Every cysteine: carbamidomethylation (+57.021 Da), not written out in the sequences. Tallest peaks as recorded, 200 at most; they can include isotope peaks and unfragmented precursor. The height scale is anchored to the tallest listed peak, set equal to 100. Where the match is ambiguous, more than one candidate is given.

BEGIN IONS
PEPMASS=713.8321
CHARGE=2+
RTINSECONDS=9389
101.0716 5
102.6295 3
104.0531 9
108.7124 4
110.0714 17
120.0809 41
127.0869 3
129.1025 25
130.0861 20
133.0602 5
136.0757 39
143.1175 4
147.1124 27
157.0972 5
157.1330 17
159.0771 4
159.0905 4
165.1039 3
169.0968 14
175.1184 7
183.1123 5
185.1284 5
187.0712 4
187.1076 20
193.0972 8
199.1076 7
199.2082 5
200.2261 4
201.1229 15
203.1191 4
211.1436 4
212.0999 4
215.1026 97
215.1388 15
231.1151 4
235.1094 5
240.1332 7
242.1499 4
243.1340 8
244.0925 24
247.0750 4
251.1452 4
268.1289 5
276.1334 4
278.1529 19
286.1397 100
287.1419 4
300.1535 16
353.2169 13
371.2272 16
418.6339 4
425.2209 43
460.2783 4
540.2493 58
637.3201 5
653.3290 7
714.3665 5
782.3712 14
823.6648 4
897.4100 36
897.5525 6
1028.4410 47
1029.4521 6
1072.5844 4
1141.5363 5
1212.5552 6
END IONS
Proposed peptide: VDALMDEIN[Deamidated]FMK (high, 99%)
PTMs: deamidation on N9
Chemical formula: C62H99N13O21S2
Calculated mass: 1425.6520 Da
Precursor mass error: -1.6 ppm
Cleavages seen: 10 of 11
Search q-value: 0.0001
From protein: Keratin, type II cytoskeletal 5 (KRT5, P13647)
Residues: 293-304
Measured neutral mass: 1425.650 Da
Order not fixed by the main ion series: V1-D2
Peak identities:
* 147.11 = y1
* 278.15 = y2
* 425.22 = y3
* 540.25 = y4
* 653.33 = y5
* 782.37 = y6
* 897.41 = y7
* 1028.44 = y8
* 1141.54 = y9
* 1212.56 = y10
* 215.10 = b2
* 286.14 = b3
* 129.10 = y1-H2O
* 130.09 = y1-NH3
* 268.13 = b3-H2O
* 187.11 = a2
* 157.13 = internal AL-CO
* 159.08 = internal DA-CO
* 185.13 = internal AL
* 187.07 = internal DA
* 215.14 = internal EI-CO
* 243.13 = internal EI
* 247.08 = internal MD
* 300.15 = internal DAL
* 104.05 = imm M
* 120.08 = imm F
* 287.14 = b3 isotope
* 1029.45 = y8 isotope

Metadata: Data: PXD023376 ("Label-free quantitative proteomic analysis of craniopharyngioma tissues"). Organism: Homo sapiens. Sample conditions: material: tumor tissue; clinical group: papillary craniopharyngioma. Peptides were produced with trypsin as the protease. Which instrument and fragmentation? Q Exactive Plus and HCD.